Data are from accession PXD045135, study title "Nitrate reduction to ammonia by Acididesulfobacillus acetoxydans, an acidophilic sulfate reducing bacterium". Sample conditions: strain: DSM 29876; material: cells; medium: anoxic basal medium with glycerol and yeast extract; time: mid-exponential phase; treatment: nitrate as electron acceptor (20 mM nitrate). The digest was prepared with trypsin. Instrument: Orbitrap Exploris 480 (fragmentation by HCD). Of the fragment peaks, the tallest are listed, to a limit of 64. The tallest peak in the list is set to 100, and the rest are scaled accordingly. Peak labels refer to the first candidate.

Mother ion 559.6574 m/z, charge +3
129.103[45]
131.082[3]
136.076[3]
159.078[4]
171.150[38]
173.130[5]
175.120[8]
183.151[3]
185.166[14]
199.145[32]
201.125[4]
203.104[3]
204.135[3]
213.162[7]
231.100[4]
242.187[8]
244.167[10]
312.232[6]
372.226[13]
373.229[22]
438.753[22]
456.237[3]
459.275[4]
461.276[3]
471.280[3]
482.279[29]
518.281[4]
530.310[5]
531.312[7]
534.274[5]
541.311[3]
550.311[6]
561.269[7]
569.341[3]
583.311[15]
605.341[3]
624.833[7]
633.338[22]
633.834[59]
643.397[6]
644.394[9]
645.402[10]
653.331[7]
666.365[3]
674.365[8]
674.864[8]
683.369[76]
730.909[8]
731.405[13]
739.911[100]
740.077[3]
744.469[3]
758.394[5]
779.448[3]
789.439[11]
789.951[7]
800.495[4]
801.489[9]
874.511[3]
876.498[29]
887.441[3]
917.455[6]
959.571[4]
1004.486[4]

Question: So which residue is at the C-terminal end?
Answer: R, that is, arginine.

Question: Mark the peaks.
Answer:
175.120,y1
569.341,y5
482.279,y8 2+
583.311,y10 2+
633.834,y11 2+
683.369,y12 2+
739.911,y13 2+
789.439,y14 2+
199.145,b2
312.232,b3
624.833,y11-H2O 2+
674.365,y12-H2O 2+
674.864,y12-NH3 2+
730.909,y13-H2O 2+
731.405,y13-NH3 2+
171.150,a2
173.130,int(VT-CO)
185.166,int(VI-CO)
201.125,int(VT)
213.162,int(VI)

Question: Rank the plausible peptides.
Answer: VVIVTSDHTRPLPSR
ID confidence: 0.99

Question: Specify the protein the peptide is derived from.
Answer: Transcriptional regulator (DEACI_1937, A0A8S0WNG9), residues 63 to 77.

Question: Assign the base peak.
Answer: It is y13 2+ at m/z 739.911: the last 13 residues (IVTSDHTRPLPSR), charge 2+.

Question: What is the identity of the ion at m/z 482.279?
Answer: m/z 482.279 is assigned as y8 2+, that is, the last 8 residues (HTRPLPSR), charge 2+.